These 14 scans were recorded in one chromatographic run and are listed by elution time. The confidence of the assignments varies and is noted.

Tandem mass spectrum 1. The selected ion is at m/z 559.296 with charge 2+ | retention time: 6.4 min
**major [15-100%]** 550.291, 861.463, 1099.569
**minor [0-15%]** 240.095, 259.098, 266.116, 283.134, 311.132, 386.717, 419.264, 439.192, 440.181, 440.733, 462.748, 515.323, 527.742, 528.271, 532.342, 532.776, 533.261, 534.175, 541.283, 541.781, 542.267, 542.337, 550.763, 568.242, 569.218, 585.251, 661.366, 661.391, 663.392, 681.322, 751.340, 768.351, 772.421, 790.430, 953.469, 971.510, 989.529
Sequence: QQAEEISK(+57.02)K
Confidence: favoured
Assignments: 240.095: b(2)-NH3, 311.132: b(3)-NH3, 386.717: y(6)-H2O++, 419.264: y(3), 439.192: b(4)-H2O, 440.181: b(4)-NH3, 515.323: y(4)-NH3, 532.342: y(4), 550.291: precursor-H2O++, 568.242: b(5)-H2O, 569.218: b(5)-NH3, 661.391: y(5), 681.322: b(6)-H2O, 768.351: b(7)-H2O, 772.421: y(6)-H2O, 790.430: y(6), 861.463: y(7), 953.469: b(8)-H2O, 971.510: y(8)-H2O, 989.529: y(8)

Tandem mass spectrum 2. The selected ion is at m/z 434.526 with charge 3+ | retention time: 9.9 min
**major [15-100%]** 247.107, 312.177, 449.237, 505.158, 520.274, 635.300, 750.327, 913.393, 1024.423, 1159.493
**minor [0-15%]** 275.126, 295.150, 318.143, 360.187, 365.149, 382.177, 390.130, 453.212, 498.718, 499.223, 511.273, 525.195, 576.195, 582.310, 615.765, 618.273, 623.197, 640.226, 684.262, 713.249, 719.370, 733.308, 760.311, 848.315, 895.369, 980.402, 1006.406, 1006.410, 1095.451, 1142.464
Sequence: AAYT(-18.01)YDDAHHR
Confidence: probable
Assignments: 247.107: internal YT(-18.01), 275.126: internal HH, 295.150: y(2)-NH3, 312.177: y(2), 318.143: internal AYT(-18.01), 449.237: y(3), 498.718: y(8)++, 499.223: y(8)++ M+1, 520.274: y(4), 525.195: internal YT(-18.01)YD, 615.765: y(10)++, 618.273: y(5)-NH3, 635.300: y(5), 733.308: y(6)-NH3, 750.327: y(6), 913.393: y(7), 1142.464: y(9)-NH3, 1159.493: y(9)

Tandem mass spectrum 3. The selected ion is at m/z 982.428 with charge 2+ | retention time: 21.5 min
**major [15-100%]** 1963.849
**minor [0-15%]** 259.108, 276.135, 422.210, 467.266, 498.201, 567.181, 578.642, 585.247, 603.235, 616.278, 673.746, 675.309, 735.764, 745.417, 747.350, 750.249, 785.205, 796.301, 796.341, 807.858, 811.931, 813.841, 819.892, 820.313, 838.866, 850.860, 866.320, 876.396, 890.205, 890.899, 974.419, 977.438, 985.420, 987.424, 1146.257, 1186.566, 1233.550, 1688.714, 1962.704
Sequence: FQS(-18.01)EEQQQTEDELQDK
Confidence: outside chance
Alternatives: FQSEE(-18.01)QQQTEDELQDK (outside chance); FQSE(-18.01)EQQQTEDELQDK (outside chance)
Assignments under the best match: 259.108: b(2)-NH3, 276.135: b(2), 603.235: b(5), 747.350: y(6), 876.396: y(7), 977.438: y(8), 987.424: b(8), 1233.550: y(10), 1688.714: y(14), 1963.849: precursor

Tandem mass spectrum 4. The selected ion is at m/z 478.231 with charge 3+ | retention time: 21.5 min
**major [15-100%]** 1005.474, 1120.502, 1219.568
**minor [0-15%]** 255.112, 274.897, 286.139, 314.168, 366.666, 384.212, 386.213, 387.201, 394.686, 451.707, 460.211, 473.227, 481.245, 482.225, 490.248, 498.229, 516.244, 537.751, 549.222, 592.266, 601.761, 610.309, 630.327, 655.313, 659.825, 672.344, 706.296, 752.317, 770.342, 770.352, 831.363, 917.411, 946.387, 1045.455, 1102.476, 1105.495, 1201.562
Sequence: GGVVN(+0.98)AFDREPDR
Confidence: probable
Assignments: 286.139: internal VN(+0.98)A, 387.201: y(3), 481.245: b(6)-H2O, 482.225: b(6)-NH3, 498.229: y(4)-H2O, 516.244: y(4), 655.313: y(5)-NH3, 659.825: y(11)++, 672.344: y(5), 770.342: y(6)-NH3, 917.411: y(7)-NH3, 1005.474: y(8), 1102.476: y(9)-H2O, 1120.502: y(9), 1201.562: y(10)-H2O, 1219.568: y(10)

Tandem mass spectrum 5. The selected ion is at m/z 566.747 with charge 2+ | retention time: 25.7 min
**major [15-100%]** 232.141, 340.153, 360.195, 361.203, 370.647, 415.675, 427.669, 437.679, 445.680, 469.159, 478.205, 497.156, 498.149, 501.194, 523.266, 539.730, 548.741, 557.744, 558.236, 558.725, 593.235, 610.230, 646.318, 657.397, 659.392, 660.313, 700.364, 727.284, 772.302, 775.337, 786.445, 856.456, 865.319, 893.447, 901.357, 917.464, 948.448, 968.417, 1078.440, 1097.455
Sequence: ELDDLYQGR and an aluminium ion in place of three protons (+23.958 Da), position not fixed by the fragments
Confidence: probable
Assignments: 232.141: y(2), 340.153: b(3)-H2O, 360.195: y(3), 445.680: y(7)++, 523.266: y(4), 557.744: precursor-H2O++, 558.236: precursor-NH3++, 610.230: b(5), 775.337: y(6), 901.357: b(7)

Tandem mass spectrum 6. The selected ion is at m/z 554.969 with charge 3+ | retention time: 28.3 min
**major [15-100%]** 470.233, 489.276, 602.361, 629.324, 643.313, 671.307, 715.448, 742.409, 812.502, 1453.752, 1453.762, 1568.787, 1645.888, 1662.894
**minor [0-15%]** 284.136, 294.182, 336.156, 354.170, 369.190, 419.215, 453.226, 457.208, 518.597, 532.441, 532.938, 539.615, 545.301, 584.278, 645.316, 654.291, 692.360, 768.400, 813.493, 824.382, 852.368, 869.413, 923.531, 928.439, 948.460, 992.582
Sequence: RDPTNSPT(-18.01)PLIQVSR
Confidence: probable
Assignments: 294.182: internal T(-18.01)PL, 336.156: b(6)++, 369.190: b(3), 470.233: b(4), 489.276: y(4), 584.278: b(5), 602.361: y(5), 643.313: a(6), 654.291: b(6)-NH3, 671.307: b(6), 692.360: b(13)-H2O++, 715.448: y(6), 812.502: y(7), 948.460: b(9), 992.582: y(9), 1662.894: precursor

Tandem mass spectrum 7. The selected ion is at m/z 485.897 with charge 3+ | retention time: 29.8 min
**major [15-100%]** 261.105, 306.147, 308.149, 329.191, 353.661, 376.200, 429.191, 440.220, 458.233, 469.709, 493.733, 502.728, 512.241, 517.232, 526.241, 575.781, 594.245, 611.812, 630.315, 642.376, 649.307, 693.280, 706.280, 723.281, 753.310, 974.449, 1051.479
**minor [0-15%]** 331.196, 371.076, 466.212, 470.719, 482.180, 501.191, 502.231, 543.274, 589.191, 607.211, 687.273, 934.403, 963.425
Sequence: TGFVPSGSGAIEPGR and an aluminium ion in place of three protons (+23.958 Da), position not fixed by the fragments
Confidence: outside chance
Assignments: 306.147: b(3), 329.191: y(3), 353.661: y(7)-NH3++, 517.232: y(11)-H2O++, 526.241: y(11)++, 575.781: y(12)++, 649.307: y(13)++, 1051.479: y(11)

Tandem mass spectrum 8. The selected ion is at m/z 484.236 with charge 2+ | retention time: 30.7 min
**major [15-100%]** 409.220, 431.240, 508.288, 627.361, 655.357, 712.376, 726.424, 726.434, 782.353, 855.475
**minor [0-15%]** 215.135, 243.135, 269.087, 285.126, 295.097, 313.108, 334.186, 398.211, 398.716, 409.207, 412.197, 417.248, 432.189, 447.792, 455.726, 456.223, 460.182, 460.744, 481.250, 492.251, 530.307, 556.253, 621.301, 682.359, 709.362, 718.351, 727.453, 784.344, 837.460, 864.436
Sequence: GDT(-18.01)GFVFSR
Confidence: favoured
Alternatives: GD(-18.01)TGFVFSR (outside chance)
Assignments under the best match: 398.211: y(7)++, 409.220: y(3), 432.189: a(5), 455.726: y(8)++, 460.182: b(5), 508.288: y(4), 655.357: y(5), 712.376: y(6)

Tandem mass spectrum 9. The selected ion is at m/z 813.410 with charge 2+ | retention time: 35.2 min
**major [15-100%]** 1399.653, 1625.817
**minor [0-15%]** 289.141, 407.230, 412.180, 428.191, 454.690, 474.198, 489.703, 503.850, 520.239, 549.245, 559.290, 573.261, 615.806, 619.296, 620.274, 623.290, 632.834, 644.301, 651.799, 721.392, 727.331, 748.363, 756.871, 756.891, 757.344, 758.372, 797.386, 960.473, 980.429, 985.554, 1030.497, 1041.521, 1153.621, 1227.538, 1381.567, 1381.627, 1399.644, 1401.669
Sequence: ILPGTDTEVANAFQK and a sodium ion in place of a proton (+21.982 Da), position not fixed by the fragments
Confidence: uncertain
Assignments: 623.290: y(11)++, 651.799: y(12)++, 748.363: y(14)-NH3++, 756.871: y(14)++, 1227.538: y(11)-H2O, 1381.627: y(13)-H2O, 1399.644: y(13), 1625.817: precursor

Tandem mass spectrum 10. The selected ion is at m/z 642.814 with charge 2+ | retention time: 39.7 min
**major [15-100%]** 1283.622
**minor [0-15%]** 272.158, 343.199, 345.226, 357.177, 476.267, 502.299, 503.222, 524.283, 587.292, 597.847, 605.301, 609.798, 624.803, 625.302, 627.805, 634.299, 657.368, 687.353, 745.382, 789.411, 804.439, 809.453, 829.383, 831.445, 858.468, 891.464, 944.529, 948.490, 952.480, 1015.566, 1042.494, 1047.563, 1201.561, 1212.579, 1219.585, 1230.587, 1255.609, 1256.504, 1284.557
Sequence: LENVSLEMLGR and an aluminium ion in place of three protons (+23.958 Da), position not fixed by the fragments
Confidence: uncertain
Assignments: 345.226: y(3), 357.177: b(3), 476.267: y(4), 634.299: precursor-NH3++, 829.383: y(7), 1042.494: y(9)

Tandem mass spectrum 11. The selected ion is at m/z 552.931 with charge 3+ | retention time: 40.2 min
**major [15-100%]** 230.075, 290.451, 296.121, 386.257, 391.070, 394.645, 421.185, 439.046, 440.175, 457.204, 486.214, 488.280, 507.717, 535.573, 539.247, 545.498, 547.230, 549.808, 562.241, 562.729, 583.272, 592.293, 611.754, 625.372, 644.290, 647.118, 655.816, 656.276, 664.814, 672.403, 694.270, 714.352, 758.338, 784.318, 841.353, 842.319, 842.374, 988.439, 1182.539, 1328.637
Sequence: DNVGAVIFGQDQEIK, carrying an aluminium ion in place of three protons (+23.958 Da) at an undetermined site
Confidence: uncertain
Assignments: 230.075: b(2), 421.185: y(7)++, 440.175: b(5)-NH3, 457.204: b(5), 486.214: y(8)-NH3++, 539.247: b(6)-NH3, 592.293: y(10)-NH3++, 655.816: y(12)-H2O++, 656.276: y(5), 664.814: y(12)++, 714.352: y(13)++, 841.353: y(7), 988.439: y(8), 1328.637: y(12)

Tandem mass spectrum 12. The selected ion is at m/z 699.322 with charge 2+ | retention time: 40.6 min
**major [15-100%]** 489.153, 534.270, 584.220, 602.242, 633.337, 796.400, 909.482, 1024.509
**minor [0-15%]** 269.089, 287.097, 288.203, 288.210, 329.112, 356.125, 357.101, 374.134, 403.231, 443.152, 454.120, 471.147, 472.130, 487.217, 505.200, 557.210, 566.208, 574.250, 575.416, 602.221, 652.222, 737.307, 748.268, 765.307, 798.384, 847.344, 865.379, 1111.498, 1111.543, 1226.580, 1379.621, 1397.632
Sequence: N(+0.98)GNSDIYVMDLR
Confidence: favoured
Alternatives: NGN(+0.98)SDIYVMDLR (outside chance)
Assignments under the best match: 269.089: b(3)-H2O, 287.097: b(3), 288.203: y(2), 356.125: b(4)-H2O, 357.101: b(4)-NH3, 374.134: b(4), 403.231: y(3), 471.147: b(5)-H2O, 472.130: b(5)-NH3, 489.153: b(5), 534.270: y(4), 584.220: b(6)-H2O, 602.242: b(6), 633.337: y(5), 737.307: a(7), 748.268: b(7)-NH3, 765.307: b(7), 796.400: y(6), 847.344: b(8)-NH3, 909.482: y(7), 1024.509: y(8), 1111.543: y(9), 1397.632: precursor

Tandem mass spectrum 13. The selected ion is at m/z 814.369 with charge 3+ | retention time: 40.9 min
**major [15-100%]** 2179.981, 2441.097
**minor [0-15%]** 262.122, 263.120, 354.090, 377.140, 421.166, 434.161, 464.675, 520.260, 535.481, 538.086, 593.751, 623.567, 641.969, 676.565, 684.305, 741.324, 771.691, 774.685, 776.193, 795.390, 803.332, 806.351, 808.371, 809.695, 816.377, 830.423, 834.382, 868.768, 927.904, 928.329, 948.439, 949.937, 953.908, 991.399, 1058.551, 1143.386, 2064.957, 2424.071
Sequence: NFDGLEVDGTVAQINQDGQLNR and a calcium ion in place of two protons (+37.947 Da), position not fixed by the fragments
Confidence: uncertain
Assignments: 262.122: b(2), 377.140: b(3), 434.161: b(4), 520.260: y(9)-H2O++, 808.371: precursor-H2O+++, 830.423: y(7), 928.329: b(8), 2064.957: y(19), 2179.981: y(20), 2441.097: precursor

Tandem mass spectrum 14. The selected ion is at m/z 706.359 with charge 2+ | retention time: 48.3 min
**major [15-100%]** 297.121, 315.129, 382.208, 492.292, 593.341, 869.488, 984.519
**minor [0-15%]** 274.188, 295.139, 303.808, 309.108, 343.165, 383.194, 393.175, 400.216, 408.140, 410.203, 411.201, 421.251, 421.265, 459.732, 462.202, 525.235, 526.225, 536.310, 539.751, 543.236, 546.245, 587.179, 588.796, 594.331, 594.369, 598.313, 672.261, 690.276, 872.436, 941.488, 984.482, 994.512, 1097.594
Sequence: Q(+0.98)ANIDYLTAFVR
Confidence: favoured
Alternatives: QAN(+0.98)IDYLTAFVR (outside chance)
Assignments under the best match: 274.188: y(2), 297.121: b(3)-H2O, 315.129: b(3), 410.203: b(4)-H2O, 421.251: y(3), 492.292: y(4), 525.235: b(5)-H2O, 543.236: b(5), 593.341: y(5), 869.488: y(7), 984.519: y(8), 1097.594: y(9)

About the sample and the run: Sample: Caulobacter vibrioides NA1000. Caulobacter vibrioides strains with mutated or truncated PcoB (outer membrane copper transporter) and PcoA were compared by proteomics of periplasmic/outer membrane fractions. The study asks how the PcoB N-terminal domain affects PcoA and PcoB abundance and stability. Experimental condition: strain: NA1000; medium: PYE. Digested with trypsin. The data come from timsTOF Pro.